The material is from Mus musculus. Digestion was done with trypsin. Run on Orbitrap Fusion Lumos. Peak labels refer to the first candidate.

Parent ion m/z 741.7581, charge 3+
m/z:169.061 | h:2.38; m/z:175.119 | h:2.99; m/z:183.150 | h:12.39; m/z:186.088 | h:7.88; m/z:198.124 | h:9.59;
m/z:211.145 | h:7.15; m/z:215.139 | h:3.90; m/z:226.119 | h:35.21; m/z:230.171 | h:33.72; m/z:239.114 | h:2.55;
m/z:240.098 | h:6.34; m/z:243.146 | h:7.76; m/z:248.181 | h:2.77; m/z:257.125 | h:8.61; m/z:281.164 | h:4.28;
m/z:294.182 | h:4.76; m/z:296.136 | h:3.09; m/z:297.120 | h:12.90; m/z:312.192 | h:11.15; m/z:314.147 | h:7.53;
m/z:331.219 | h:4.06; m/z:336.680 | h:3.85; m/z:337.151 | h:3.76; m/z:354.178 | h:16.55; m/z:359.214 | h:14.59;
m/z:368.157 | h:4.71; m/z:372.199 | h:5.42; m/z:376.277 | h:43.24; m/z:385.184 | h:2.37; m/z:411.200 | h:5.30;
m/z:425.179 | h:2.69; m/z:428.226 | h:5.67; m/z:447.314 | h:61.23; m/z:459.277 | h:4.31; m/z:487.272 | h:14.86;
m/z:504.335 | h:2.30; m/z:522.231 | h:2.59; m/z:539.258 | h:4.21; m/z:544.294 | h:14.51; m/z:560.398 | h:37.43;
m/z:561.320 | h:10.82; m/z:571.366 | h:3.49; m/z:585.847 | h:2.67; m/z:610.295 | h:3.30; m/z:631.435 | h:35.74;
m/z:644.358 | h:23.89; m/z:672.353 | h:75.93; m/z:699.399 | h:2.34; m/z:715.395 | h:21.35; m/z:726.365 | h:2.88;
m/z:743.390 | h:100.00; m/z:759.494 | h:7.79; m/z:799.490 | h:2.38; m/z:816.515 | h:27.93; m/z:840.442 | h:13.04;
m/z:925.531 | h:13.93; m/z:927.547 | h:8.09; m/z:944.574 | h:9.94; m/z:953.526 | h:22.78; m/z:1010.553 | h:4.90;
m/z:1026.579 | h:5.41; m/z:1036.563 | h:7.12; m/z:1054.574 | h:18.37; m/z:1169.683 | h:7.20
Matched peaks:
| m/z | ion |
|---|---|
| 376.28 | y1 +K(+229.16) |
| 447.31 | y2 +A |
| 560.40 | y3 +L |
| 631.44 | y4 +A |
| 759.49 | y5 +Q |
| 816.52 | y6 +G |
| 944.57 | y7 +Q |
| 1169.68 | y9 +PQ |
| 359.21 | b1 +(+229.16)-E |
| 487.27 | b2 +Q |
| 544.29 | b3 +G |
| 672.35 | b4 +Q |
| 743.39 | b5 +A |
| 840.44 | b6 +P |
| 953.53 | b7 +I |
| 1054.57 | b8 +T |
| 799.49 | y6-NH3 |
| 927.55 | y7-NH3 |
| 726.37 | b5-NH3 |
| 1036.56 | b8-H2O |
| 331.22 | a1 |
| 459.28 | a2 |
| 644.36 | a4 |
| 715.40 | a5 |
| 925.53 | a7 |
| 1026.58 | a8 |
| 183.15 | PI-CO internal |
| 186.09 | QG internal |
| 198.12 | PQ-CO internal |
| 211.15 | PI internal |
| 215.14 | IT internal |
| 226.12 | PQ internal |
| 257.13 | QQ internal |
| 294.18 | PIT-H2O internal |
| 312.19 | PIT internal |
| 314.15 | QGQ internal |
| 354.18 | PQQ internal |
| 385.18 | QGQA internal |
| 411.20 | PQQG internal |
| 539.26 | PQQGQ internal |
| 610.30 | PQQGQA internal |
| 230.17 | tag ion |
Assignment: (+229.16)-EQGQAPITPQQGQALAK(+229.16)
Estimated probability: 0.99
Modifications: a TMT 6/10/11-plex tag on the N-terminus and a TMT 6/10/11-plex tag on K17 | Monoisotopic mass: 2222.2425 Da | Precursor mass error: +4.5 ppm | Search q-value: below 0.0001 | Protein match: Rho-related GTP-binding protein RhoG (Rhog, P84096) | Location: 131-147 | Measured neutral mass: 2222.252 Da